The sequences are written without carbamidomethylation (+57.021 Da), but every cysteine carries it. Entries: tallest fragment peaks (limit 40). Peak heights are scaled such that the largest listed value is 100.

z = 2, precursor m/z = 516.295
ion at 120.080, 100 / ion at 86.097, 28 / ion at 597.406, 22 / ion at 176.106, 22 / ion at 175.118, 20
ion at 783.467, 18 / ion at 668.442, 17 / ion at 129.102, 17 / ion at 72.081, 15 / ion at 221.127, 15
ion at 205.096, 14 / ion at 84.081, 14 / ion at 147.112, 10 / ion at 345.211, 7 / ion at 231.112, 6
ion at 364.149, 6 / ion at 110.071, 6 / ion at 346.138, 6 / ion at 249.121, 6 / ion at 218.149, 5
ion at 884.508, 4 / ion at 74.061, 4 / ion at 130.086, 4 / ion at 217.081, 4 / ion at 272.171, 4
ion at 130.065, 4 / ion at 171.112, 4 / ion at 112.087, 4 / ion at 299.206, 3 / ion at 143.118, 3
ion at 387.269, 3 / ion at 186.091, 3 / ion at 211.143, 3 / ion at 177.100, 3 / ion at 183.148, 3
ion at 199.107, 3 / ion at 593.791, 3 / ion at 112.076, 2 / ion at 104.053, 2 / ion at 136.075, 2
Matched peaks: 72.08 is imm(V), 74.06 is imm(T), 86.10 is imm(L/I), 112.09 is imm(R-NH3), 120.08 is imm(F), 175.12 is y1, 183.15 is int PI-CO, 211.14 is int PI, 217.08 is int TD, 221.13 is a2, 231.11 is b2-H2O, 249.12 is b2, 299.21 is y5++, 346.14 is b3-H2O, 364.15 is b3, 387.27 is y3, 597.41 is y5, 668.44 is y6, 783.47 is y7, 884.51 is y8
Assignment: FTDAPILVR
Confidence: 99%
Also possible: none found
Modified residues: none; Elemental formula: C48H78N12O13; Explained intensity: 69%; Neutral mass: 1030.575 Da; Peptide ends: one end was not made by the enzyme

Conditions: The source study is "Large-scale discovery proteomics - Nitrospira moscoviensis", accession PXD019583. The specimen is from Nitrospira moscoviensis. Protease for the digest: trypsin. The spectra were recorded on Q Exactive.